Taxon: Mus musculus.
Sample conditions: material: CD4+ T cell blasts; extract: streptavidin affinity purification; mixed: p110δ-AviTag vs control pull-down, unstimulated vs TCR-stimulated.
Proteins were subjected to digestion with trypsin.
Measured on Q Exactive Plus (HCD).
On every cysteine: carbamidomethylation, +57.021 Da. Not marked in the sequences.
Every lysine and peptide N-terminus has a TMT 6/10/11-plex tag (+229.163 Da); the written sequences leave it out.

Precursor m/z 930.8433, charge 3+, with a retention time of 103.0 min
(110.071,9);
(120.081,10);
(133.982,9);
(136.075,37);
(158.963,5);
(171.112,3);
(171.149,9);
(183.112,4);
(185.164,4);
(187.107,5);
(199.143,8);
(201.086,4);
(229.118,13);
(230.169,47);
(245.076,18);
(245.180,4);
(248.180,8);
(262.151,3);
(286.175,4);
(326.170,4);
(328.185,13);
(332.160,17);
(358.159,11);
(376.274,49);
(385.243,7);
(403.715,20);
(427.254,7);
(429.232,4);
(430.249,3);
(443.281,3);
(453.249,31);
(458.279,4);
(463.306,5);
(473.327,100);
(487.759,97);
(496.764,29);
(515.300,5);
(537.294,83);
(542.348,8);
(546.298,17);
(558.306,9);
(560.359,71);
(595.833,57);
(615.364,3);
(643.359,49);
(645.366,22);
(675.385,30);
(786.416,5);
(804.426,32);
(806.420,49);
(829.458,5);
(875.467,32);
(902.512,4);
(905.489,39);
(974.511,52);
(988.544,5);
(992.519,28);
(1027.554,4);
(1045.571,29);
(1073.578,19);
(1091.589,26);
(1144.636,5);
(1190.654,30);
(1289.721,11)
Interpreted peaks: imm(Y) = 136.08 | internal-LG = 171.11 | internal-VV-CO = 171.15 | internal-VS = 187.11 | internal-VV = 199.14 | internal-AE = 201.09 | internal-LD = 229.12 | whole tag = 230.17 | internal-DE = 245.08 | internal-VSV = 286.18 | internal-VLD = 328.19 | internal-LDE = 358.16 | y1 = 376.27 | internal-VSVV = 385.24 | internal-VVLD = 427.25 | y6-H2O++ = 429.23 | b2 = 458.28 | y2 = 473.33 | b3 = 515.30 | y3-H2O = 542.35 | y3 = 560.36 | a4 = 615.36 | b4 = 643.36 | y4 = 675.39 | y5-H2O = 786.42 | y5 = 804.43 | b5 = 806.42 | y6 = 875.47 | b6 = 905.49 | b7-H2O = 974.51 | y7 = 988.54 | b7 = 992.52 | y8-H2O = 1027.55 | y8 = 1045.57 | b8-H2O = 1073.58 | b8 = 1091.59 | y9 = 1144.64 | b9 = 1190.65 | b10 = 1289.72
Best hit: DLGQYVSVVVLDEVGLAEDSPK
Assignment confidence: 99%
Modifications: only the fixed ones
Calculated monoisotopic mass: 2789.5104 Da
Cleavages seen: 18 of 21
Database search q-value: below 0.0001
Protein: E3 ubiquitin-protein ligase RNF213 (Rnf213, E9Q555)
Residues: 2794-2815
Species: Mus musculus